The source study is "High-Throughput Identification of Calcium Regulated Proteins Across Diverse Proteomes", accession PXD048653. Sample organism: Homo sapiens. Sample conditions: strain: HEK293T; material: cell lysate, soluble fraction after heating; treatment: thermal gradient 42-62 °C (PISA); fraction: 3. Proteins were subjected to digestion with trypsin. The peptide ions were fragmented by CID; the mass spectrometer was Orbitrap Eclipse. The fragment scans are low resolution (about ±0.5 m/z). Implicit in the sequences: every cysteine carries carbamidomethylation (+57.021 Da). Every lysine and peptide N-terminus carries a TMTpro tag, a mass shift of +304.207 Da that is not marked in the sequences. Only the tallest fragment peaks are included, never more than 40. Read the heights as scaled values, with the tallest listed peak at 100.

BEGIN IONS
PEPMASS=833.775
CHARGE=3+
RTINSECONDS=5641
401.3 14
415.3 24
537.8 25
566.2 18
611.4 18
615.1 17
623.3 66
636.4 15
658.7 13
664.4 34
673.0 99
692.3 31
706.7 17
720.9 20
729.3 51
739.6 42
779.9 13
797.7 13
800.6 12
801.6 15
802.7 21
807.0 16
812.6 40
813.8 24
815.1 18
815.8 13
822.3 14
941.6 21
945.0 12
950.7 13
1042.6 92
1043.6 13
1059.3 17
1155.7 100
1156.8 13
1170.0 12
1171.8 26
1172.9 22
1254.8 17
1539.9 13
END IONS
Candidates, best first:
  CNLHMNGNVITSDQPILLR - 99%
Modifications: only the fixed ones; Species: Homo sapiens
Peak identities:
y3	401.3
b4++	415.3
b6++	537.8
b7++	566.2
y5	611.4
b8++	623.3
a3	664.4
b9++	673.0
b3	692.3
b10++	729.3
y6	739.6
b11++	779.9
y8	941.6
b14++	945.0
y9	1042.6
y9 isotope	1043.6
y10	1155.7
y10 isotope	1156.8
y11	1254.8
y14	1539.9